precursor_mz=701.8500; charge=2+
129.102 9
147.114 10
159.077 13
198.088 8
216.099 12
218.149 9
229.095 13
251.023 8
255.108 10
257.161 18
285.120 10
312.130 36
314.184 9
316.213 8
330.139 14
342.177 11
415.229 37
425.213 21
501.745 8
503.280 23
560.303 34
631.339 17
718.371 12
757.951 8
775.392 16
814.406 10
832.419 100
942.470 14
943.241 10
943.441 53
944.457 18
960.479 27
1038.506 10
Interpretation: TGGGGLQGGSAGPSTAK
Match probability: 0.99
Modified residues: none
Molecular formula: C56H95N19O23
Monoisotopic mass: 1401.6848 Da
Share of listed intensity explained: 73%
From protein: Uncharacterized protein (EAY07_15845, A0AAW4AYI9)
Neutral mass: 1401.685 Da
Residues the ladder does not order: T1-G2, P13-T15
Ions assigned: 147.114 = y1, 218.149 = y2, 503.280 = y5, 560.303 = y6, 631.339 = y7, 718.371 = y8, 775.392 = y9, 832.419 = y10, 960.479 = y11, 159.077 = b2, 216.099 = b3, 330.139 = b5, 129.102 = y1-H2O, 814.406 = y10-H2O, 942.470 = y11-H2O, 943.441 = y11-NH3, 198.088 = b3-H2O, 255.108 = b4-H2O, 312.130 = b5-H2O, 425.213 = b6-H2O

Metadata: The study covers Vibrio anguillarum and Elsinorevirus NO16. Peptides were generated by digestion with trypsin. Note that the data were acquired on Orbitrap Exploris 240 with HCD fragmentation.